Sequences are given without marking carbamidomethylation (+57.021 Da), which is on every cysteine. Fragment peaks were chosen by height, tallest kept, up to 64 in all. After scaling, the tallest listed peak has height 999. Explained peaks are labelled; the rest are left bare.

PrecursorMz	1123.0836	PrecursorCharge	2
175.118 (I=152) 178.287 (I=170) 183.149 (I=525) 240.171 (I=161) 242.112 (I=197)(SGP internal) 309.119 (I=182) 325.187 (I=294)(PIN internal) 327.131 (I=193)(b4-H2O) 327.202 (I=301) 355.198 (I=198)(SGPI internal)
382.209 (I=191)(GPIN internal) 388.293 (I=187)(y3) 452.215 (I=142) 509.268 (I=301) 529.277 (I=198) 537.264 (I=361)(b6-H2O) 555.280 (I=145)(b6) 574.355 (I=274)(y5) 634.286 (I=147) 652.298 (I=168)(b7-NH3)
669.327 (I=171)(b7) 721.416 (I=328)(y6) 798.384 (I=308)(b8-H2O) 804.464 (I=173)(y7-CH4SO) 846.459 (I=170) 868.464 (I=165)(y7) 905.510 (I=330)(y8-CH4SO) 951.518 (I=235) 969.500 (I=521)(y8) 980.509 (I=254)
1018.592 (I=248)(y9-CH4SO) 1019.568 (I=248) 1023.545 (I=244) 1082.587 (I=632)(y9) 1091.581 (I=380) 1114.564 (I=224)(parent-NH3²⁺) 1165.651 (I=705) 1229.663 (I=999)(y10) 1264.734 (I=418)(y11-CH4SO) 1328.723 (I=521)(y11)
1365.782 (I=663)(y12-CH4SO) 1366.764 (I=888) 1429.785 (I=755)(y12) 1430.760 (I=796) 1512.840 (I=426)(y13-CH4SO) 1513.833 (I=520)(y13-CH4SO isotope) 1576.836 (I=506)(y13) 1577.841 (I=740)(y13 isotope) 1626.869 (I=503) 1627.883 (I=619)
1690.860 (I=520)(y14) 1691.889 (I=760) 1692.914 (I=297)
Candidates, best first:
* EASGPINFTVFLTM[Oxidation]FGEKLK (0.99)
PTMs: oxidation on M14
Molecular formula: C104H161N23O30S
Calculated monoisotopic mass: 2244.1500 Da
Precursor error: +1.2 ppm
Share of listed intensity explained: 58%
Bonds covered: 11 of 19
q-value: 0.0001
Precursor neutral mass: 2244.153 Da

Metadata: Sample origin: Mus musculus. Cleavage enzyme: trypsin. Instrument and fragmentation method: Orbitrap Fusion Lumos, HCD.